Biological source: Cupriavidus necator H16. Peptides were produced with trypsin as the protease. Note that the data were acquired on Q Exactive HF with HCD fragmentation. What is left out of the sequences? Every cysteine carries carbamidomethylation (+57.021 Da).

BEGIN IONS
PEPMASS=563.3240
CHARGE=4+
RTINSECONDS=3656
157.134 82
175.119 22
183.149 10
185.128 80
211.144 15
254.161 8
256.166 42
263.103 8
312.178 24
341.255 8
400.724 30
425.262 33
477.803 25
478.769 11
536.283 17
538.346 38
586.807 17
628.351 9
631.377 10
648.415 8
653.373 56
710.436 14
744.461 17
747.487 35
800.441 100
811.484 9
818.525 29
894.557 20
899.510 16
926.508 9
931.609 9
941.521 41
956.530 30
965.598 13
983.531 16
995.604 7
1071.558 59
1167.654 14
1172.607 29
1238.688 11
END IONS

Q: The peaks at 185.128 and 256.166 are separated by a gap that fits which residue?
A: The difference is 71.038, which corresponds to alanine (A), residue mass 71.037.

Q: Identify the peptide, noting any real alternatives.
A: IAALPRPLVFTN(deam)GVFDILHR
Reliability: very high, 98%

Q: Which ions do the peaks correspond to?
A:
157.134	a2
175.119	y1
183.149	internal LP-CO
185.128	b2
211.144	internal LP
254.161	internal PR
256.166	b3
263.103	internal FD
312.178	y2
400.724	y6 2+
425.262	y3
478.769	y8 2+
536.283	y9 2+
538.346	y4
586.807	y10 2+
653.373	y5
710.436	internal PRPLVF
800.441	y6
899.510	y7
931.609	b9
941.521	y16 2+
956.530	y8
1071.558	y9
1172.607	y10

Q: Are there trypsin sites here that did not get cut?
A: No, none.

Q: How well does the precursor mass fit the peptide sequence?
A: From the calculated m/z, 563.3244, an error of -0.7 ppm follows.

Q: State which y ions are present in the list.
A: y1, y2, y3, y4, y5, y6, y7, y8, y9, y10 and y16.

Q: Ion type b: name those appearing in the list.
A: b2, b3 and b9.